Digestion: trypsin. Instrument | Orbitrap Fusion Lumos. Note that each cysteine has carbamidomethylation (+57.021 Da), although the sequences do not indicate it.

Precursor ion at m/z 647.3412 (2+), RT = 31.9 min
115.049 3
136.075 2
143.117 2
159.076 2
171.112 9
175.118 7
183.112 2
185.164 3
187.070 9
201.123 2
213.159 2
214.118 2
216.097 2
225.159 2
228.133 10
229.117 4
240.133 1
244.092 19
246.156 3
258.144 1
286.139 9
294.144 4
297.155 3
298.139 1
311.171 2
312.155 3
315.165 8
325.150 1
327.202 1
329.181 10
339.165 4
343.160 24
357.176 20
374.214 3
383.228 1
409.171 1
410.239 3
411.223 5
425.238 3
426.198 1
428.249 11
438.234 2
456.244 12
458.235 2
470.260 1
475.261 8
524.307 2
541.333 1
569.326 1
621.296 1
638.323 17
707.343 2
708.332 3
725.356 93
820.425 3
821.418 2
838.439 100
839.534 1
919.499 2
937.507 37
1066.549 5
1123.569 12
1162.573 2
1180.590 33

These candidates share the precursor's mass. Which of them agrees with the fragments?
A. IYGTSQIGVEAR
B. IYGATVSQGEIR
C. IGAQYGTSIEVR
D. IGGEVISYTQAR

D fits best. b and y ions matched: 5 for A, 3 for B, 4 for C and 16 for D.

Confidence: 99%
Ion assignments: y(7) (838.439) | y(6) (725.356) | y(8) (937.507) | y(11) (1180.590) | GGEV internal (343.160) | b(4) (357.176) | GGE internal (244.092) | y(5) (638.323) | y(10) (1123.569) | b(5) (456.244) | a(5) (428.249) | b(3) (228.133) | a(4) (329.181) | b(2) (171.112) | GE internal (187.070) | GEV internal (286.139) | y(4) (475.261) | y(1) (175.118) | y(9) (1066.549) | b(4)-H2O (339.165) | EV internal (229.117) | VI-CO internal (185.164) | y(3) (374.214) | GG internal (115.049) | y(2) (246.156) | y(6)-NH3 (708.332) | y(7)-H2O (820.425) | a(2) (143.117) | y(6)-H2O (707.343) | VI internal (213.159) | y(7)-NH3 (821.418) | immonium Y (136.075) | b(5)-H2O (438.234) | IS internal (201.123) | y(11)-H2O (1162.573) | y(4)-NH3 (458.235) | GE-CO internal (159.076) | y(8)-H2O (919.499) | IS-H2O internal (183.112) | a(6) (541.333) | b(6) (569.326) | y(5)-NH3 (621.296)